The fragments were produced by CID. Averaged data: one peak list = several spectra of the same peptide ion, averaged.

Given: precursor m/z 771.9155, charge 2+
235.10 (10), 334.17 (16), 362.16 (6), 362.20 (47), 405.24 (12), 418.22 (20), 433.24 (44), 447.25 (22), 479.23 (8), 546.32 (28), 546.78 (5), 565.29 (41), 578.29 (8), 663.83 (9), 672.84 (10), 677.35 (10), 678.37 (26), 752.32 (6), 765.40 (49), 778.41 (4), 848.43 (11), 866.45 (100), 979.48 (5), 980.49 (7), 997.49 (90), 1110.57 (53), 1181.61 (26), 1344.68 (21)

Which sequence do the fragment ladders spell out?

A precursor at m/z 771.9155 with charge 2+ means a neutral mass of 1541.816 Da.

y ladder as read from the C-terminus, with water plus a proton (19.018) as the base:
y? 418.22: +399.20 = a gap that this step does not resolve
y? 565.29: +147.07 = F
y? 678.37: +113.08 = L/I
y? 765.40: +87.03 = S
y? 866.45: +101.05 = T
y? 997.49: +131.04 = M
y? 1110.57: +113.08 = L/I
y? 1181.61: +71.04 = A
y? 1344.68: +163.07 = Y
What remains between the final y ion and the whole peptide (MH+)? 198.14 = maybe V + V

In the b series, reading runs from the N-terminus and begins at a proton (1.007):
b? 362.20: +361.19 = a gap that this step does not resolve
b? 433.24: +71.04 = A
b? 546.32: +113.08 = L/I
b? 677.35: +131.03 = M
b? 778.41: +101.06 = T

Together the steps give <198.14>YALMTSLF<399.20>, with each open stretch written as its mass. Any L could be I.

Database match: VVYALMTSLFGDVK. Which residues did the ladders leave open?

198.14 Da is VV, whose residues add up to 198.137.
399.20 Da is GDVK, whose residues add up to 399.212.
The whole peptide comes to 1541.816 Da, against 1541.816 measured.

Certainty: very high
Assignments: int YA at 235.10, int VYA at 334.17, b3 at 362.20, a4 at 405.24, y4 at 418.22, b4 at 433.24, int VYAL at 447.25, int YALM at 479.23, b5 at 546.32, y10-H2O++ at 546.78, y5 at 565.29, y12-H2O++ at 663.83, y12++ at 672.84, b6 at 677.35, y6 at 678.37, y7 at 765.40, b7 at 778.41, y8-H2O at 848.43, y8 at 866.45, y9-H2O at 979.48, y9 at 997.49, y10 at 1110.57, y11 at 1181.61, y12 at 1344.68